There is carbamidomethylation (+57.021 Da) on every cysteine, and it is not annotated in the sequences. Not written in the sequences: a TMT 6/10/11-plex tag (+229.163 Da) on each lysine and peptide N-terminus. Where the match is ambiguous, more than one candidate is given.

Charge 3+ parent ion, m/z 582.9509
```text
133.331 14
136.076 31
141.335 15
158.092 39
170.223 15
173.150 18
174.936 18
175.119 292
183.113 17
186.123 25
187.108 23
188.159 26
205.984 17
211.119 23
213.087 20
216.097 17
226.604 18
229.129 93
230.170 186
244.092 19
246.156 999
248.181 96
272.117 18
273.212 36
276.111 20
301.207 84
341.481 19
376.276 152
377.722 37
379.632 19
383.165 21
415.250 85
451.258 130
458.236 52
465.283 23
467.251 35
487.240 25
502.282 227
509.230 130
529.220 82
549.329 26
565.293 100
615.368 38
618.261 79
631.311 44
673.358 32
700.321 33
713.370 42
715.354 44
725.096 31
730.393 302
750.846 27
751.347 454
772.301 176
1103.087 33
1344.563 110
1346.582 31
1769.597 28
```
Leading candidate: ANSLDNERCPDAR (very high, 99%)
Mods: only the fixed ones; Precursor error: -0.5 ppm; Bonds covered: 9 of 12; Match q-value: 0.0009; Protein match: Phosphofurin acidic cluster sorting protein 2 (PACS2, Q86VP3); Taxon: Homo sapiens
Fragment annotation: y1-17 158.092; y1 175.119; internal PD 213.087; internal NE-28 216.097; y2-17 229.129; tag ion 230.170; internal NE 244.092; y2 246.156; a1 273.212; b1 301.207; b2 415.250; y4 458.236; b3 502.282; y8^2 509.230; internal RCPD 529.220; b8^2 565.293; b4 615.368; y5 618.261; b5-17 713.370; b5 730.393; b11^2 751.347

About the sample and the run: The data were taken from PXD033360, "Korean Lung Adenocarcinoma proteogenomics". Taxonomy: Homo sapiens. Sample conditions: material: lung tissue; clinical group: never-smoker lung adenocarcinoma without EGFR or ALK alteration; extract: tryptic peptides, high-pH reversed-phase fraction, global proteome; fraction: 12. The digest was prepared with trypsin. Fragmentation was carried out by HCD, with Q Exactive as the instrument.